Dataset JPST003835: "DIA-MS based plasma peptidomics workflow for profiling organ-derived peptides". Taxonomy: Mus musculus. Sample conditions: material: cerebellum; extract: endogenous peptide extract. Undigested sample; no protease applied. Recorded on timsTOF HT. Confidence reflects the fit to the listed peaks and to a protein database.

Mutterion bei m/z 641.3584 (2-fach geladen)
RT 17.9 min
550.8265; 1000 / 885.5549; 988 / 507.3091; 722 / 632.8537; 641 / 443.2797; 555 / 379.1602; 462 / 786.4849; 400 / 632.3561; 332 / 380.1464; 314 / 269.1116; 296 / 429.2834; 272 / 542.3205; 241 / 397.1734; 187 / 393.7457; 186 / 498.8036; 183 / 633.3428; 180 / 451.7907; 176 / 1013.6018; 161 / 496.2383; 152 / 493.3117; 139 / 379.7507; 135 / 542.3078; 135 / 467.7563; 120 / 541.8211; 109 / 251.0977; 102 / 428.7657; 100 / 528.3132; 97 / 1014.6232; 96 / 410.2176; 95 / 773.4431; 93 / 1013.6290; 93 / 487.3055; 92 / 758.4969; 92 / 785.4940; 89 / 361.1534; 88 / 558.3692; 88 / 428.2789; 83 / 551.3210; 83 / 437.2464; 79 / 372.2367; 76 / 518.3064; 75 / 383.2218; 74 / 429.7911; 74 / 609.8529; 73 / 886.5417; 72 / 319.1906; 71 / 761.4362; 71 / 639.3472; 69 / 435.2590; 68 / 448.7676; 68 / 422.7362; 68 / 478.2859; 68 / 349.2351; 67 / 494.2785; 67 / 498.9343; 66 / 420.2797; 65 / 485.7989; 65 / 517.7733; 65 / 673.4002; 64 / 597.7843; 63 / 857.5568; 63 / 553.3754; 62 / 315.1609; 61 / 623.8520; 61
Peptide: SKRLTSLVQSY (99%)
Modified residues: none | Mass error: -5.1 ppm | Species: Mus musculus | Order not fixed by the main ion series: S1-R3, L4-S6
Annotation:
269.1116 y2
372.2367 b3
379.1602 y3-H2O
380.1464 y3-NH3
393.7457 b7++
397.1734 y3
443.2797 b8++
496.2383 y4
498.8036 b9-NH3++
507.3091 b9++
541.8211 b10-H2O++
542.3078 b10-NH3++
550.8265 b10++
632.3561 parent-H2O++
632.8537 parent-NH3++
673.4002 b6
786.4849 b7
857.5568 a8
885.5549 b8
1013.6018 b9